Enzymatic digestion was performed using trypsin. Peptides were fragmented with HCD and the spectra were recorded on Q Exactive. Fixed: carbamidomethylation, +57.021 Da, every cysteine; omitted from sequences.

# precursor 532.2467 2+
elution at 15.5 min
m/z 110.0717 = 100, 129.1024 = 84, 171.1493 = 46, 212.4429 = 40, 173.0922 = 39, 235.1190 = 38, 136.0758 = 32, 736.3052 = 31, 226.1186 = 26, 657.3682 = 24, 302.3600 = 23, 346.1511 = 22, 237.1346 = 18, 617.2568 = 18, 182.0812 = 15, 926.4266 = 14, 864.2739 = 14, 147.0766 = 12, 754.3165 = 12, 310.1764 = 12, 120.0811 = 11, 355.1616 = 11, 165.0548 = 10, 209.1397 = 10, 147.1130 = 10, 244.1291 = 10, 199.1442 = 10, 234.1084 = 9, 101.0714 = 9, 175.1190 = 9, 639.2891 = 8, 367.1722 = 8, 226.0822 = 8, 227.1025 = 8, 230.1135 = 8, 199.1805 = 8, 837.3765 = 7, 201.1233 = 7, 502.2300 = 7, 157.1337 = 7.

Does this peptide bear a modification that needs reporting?
No, nothing to report.

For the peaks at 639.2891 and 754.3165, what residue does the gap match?
The spacing comes out at 115.0274. That corresponds to aspartate (D), residue mass 115.0269.

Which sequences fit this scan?
HPEQFDKY
Conf.: 0.99

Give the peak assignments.
Q immonium (101.0714), H immonium (110.0717), F immonium (120.0811), Y immonium (136.0758), y1 (182.0812), b2 (235.1190), y2 (310.1764), b3-H2O (346.1511), internal-PEQ (355.1616), internal-PEQF (502.2300), internal-PEQFD (617.2568), b5 (639.2891), b6-H2O (736.3052), b6 (754.3165), y7 (926.4266)

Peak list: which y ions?
y1, y2 and y7.

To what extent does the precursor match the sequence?
Referenced to the computed m/z of 532.2458, the error is +1.7 ppm.

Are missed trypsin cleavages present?
Yes, 1: after K7.

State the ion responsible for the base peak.
Ion H immonium is the peak at m/z 110.0717: the immonium ion of histidine.